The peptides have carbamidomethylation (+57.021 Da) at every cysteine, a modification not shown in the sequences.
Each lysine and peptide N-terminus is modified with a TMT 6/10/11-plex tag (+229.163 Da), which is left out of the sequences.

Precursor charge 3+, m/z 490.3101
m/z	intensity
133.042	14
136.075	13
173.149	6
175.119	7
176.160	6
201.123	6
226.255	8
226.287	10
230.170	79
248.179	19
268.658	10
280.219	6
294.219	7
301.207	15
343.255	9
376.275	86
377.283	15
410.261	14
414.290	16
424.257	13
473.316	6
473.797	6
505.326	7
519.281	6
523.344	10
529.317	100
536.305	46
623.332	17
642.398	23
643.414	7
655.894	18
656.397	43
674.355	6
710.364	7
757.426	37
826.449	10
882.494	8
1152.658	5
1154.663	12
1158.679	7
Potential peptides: {"LLYDIVFK": 0.90}
PTMs: only the fixed ones | Molecular formula: C67[13C]8H119N11[15N]2O16 | Calculated mass: 1467.9107 Da | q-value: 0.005 | Precursor neutral mass: 1467.908 Da
Assigned peaks:
133.042	14	unknown
136.075	13	Y immonium
173.149	6	unknown
175.119	7	unknown
176.160	6	unknown
201.123	6	unknown
226.255	8	unknown
226.287	10	unknown
230.170	79	tag ion
248.179	19	unknown
268.658	10	unknown
280.219	6	unknown
294.219	7	unknown
301.207	15	unknown
343.255	9	b1
376.275	86	y1
377.283	15	unknown
410.261	14	unknown
414.290	16	unknown
424.257	13	unknown
473.316	6	unknown
473.797	6	unknown
505.326	7	unknown
519.281	6	unknown
523.344	10	y2
529.317	100	unknown
536.305	46	unknown
623.332	17	unknown
642.398	23	unknown
643.414	7	unknown
655.894	18	unknown
656.397	43	unknown
674.355	6	unknown
710.364	7	unknown
757.426	37	unknown
826.449	10	unknown
882.494	8	unknown
1152.658	5	unknown
1154.663	12	unknown
1158.679	7	unknown

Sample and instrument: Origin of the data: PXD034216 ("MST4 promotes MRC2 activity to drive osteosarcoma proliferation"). The biological source of the sample is Homo sapiens. Sample details: strain: SaOS-2; material: osteosarcoma cells; tmt mix: MST4 overexpression and empty vector control, three replicates each. The enzyme used for digestion was trypsin. Instrument = Orbitrap Fusion; fragmentation = HCD.